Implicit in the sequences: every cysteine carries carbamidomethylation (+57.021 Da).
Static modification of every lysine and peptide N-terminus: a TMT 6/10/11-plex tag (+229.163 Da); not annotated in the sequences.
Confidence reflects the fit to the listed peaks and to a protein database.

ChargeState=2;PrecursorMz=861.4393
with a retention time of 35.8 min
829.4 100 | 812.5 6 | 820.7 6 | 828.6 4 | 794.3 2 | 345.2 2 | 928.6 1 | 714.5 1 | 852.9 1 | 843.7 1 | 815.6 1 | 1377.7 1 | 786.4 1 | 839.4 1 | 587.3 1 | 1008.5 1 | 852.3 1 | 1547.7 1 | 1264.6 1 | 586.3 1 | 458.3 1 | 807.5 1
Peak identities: 345.2 [b1 +D], 458.3 [b2 +I], 586.3 [b3 +Q], 714.5 [b4 +Q], 928.6 [b6 +TL]
Potential peptides:
  DIQQTLTQNM(ox)ER, probability 0.90
Mods: oxidation on M10 | Monoisotopic mass: 1720.8617 Da | Precursor mass error: +1.4 ppm | Share of listed intensity explained: 5% | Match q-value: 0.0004 | Organism: Homo sapiens | Measured neutral mass: 1720.864 Da

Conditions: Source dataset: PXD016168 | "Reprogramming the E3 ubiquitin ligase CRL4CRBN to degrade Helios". Sample from Homo sapiens. Recorded for this sample: run type: fraction series; strain: Jurkat; material: cells; health: T-cell acute lymphoblastic leukemia cell line; time: 4 hours; tmt channels: vehicle (DMSO) x3, ALV1 1 µM, ALV2 1 µM; fraction: 2. Protease for the digest: trypsin. Which instrument and fragmentation? Orbitrap Fusion Lumos and CID. MS2 resolution: low (0.5 m/z tolerance).